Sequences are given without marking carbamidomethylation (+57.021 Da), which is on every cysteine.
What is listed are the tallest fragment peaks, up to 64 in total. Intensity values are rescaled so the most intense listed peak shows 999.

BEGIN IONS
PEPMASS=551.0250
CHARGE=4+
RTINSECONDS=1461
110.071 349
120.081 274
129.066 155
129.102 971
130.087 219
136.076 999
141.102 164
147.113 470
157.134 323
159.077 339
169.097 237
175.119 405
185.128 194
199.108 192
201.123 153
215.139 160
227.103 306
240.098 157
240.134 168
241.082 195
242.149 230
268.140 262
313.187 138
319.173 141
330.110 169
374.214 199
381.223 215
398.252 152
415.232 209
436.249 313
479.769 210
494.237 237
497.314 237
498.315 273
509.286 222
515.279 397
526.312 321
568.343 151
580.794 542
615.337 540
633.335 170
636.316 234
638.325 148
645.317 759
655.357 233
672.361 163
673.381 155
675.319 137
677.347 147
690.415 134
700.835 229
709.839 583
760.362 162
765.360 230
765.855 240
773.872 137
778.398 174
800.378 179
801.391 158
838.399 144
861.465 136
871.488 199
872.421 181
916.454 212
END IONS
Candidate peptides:
* QRLQEQEEMLREQEAQR (prob. 0.99)
Mods: none
Precursor mass error: +2.5 ppm
Explained intensity: 37%
Backbone bonds with an ion: 11 of 16
Residues the ladder does not order: Q1-L3, E12-E14, A15-Q16
Ions assigned:
y10++ 645.317
y11++ 709.839
y9++ 580.794
y1+ 175.119
y8++ 515.279
b4+ 526.312
a4+ 498.315
b2-NH3+ 268.140
y10-H2O++ 636.316
b5+ 655.357
y12-NH3++ 765.360
y11-H2O++ 700.835
b4-NH3+ 509.286
b3-NH3+ 381.223
y7+ 916.454
y3+ 374.214
y6+ 760.362
b3+ 398.252
b5-NH3+ 638.325
y13++ 838.399
b5-H2O++ 319.173
y12++ 773.872

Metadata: Conditions of this sample: run type: standard. Fragmentation mode: HCD. Origin: chemical peptide synthesis.